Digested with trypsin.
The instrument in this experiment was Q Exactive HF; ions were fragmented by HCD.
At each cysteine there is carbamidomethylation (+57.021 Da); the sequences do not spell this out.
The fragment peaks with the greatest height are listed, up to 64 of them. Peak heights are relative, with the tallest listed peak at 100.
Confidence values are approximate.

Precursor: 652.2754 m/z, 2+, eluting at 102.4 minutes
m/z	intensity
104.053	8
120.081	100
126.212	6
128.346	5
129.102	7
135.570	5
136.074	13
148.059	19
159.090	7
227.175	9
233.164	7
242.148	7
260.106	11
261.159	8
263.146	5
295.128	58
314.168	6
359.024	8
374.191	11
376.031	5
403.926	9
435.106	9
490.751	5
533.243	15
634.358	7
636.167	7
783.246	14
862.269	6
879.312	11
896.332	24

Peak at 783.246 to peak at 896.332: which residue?
A gap of 113.086 fits leucine or isoleucine (L/I), residue mass 113.084.

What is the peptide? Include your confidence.
NCCFSNLIFE
Confidence in the match: 0.99
Other possibilities: nothing close

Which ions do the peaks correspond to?
148.059 y(1)
295.128 y(2)
435.106 b(3)
783.246 b(6)
896.332 b(7)
879.312 b(7)-17
227.175 int. LI
233.164 int. IF-28
261.159 int. IF
120.081 immonium F

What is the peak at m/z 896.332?
m/z 896.332 is assigned as b(7), that is, the first 7 residues (NCCFSNL), charge 1+.

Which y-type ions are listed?
y1 and y2.

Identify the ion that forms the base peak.
That peak, m/z 120.081, is immonium F: the immonium ion of phenylalanine.